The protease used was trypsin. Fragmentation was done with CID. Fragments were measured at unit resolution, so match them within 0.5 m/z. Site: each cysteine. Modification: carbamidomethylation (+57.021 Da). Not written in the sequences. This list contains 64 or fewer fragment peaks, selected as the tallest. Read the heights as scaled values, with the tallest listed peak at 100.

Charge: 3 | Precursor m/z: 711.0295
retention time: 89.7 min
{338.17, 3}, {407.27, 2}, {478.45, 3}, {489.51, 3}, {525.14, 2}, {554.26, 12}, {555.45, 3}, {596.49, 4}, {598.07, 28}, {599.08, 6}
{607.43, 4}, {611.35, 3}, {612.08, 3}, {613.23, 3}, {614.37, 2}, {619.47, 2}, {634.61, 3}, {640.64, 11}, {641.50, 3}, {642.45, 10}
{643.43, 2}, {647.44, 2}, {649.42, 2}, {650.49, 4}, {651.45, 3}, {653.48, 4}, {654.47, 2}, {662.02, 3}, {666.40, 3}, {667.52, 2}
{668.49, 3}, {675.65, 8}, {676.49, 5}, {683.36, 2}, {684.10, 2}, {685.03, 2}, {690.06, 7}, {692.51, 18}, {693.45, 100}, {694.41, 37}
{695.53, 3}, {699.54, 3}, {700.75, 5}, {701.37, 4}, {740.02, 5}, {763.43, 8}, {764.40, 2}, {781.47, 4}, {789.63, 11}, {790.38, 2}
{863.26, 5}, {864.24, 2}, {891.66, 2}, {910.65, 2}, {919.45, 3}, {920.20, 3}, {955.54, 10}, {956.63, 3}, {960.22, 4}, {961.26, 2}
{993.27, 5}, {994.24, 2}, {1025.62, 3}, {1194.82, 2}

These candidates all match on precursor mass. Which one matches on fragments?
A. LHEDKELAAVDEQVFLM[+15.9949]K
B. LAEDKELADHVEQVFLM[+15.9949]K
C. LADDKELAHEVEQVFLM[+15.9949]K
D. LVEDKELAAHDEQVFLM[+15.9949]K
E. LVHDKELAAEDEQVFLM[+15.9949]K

E; LVHDKELAAEDEQVFLM[+15.9949]K. Match counts for b and y ions: 15 for A, 13 for B, 12 for C, 14 for D and 17 for E.

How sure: 99%
Fragment assignments: 554.26 y4; 640.64 y16+++ or y11-NH3++; 789.63 b14++; 675.65 b12++; 763.43 y6-H2O; 740.02 b13++; 960.22 y16++; 653.48 y5; 781.47 y6; 489.51 b9++; 555.45 y4 13C; 611.35 b11++; 1025.62 y8; 891.66 y15++; 407.27 y3; 654.47 y5 13C